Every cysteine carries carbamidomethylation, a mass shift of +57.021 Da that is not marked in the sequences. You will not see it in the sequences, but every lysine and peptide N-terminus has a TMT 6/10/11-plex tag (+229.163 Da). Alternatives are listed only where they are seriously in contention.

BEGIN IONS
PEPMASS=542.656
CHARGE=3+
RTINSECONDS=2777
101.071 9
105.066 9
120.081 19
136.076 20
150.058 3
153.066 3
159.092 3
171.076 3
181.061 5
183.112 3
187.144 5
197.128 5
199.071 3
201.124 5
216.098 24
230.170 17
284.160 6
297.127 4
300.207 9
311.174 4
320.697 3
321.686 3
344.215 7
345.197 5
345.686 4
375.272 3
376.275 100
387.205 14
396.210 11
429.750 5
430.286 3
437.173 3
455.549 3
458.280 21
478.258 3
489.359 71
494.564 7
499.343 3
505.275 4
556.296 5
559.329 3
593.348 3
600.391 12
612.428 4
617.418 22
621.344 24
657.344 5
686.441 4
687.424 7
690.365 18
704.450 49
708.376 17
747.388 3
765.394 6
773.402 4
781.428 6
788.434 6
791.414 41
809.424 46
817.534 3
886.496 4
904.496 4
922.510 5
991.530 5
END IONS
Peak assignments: 376.28 is y_1+ +K, 489.36 is y_2+ +L, 617.42 is y_3+ +Q, 704.45 is y_4+ +S, 817.53 is y_5+ +I, 345.20 is b_1+ +D, 458.28 is b_2+ +L, 621.34 is b_3+ +Y, 708.38 is b_4+ +S, 809.42 is b_5+ +T, 922.51 is b_6+ +I, 600.39 is y_3-NH3+, 686.44 is y_4-H2O+, 687.42 is y_4-NH3+, 344.22 is y_4-NH3++, 690.37 is b_4-H2O+, 791.41 is b_5-H2O+, 904.50 is b_6-H2O+, 991.53 is b_7-H2O+, 430.29 is a_2+, 593.35 is a_3+, 781.43 is a_5+, 183.11 is internal IS-H2O, 201.12 is internal IS, 216.10 is internal SQ, 101.07 is imm. Q, 136.08 is imm. Y, 230.17 is whole tag
Proposed peptide: DLYSTISQLK 0.99
PTMs: only the fixed ones; Chemical formula: C68[13C]8H126N14[15N]2O22; Bonds covered: 9 of 9; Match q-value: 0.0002; Protein: Uncharacterized protein (E8L03_11095, A0ABX6NFP9); Position in protein: 134-143; Organism: Oceanidesulfovibrio marinus

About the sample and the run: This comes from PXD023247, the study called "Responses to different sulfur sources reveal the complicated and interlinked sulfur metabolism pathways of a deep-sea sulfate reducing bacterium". Sample origin: Oceanidesulfovibrio marinus. The digest was prepared with trypsin. The measurements used Q Exactive Plus as the mass spectrometer and HCD for fragmentation.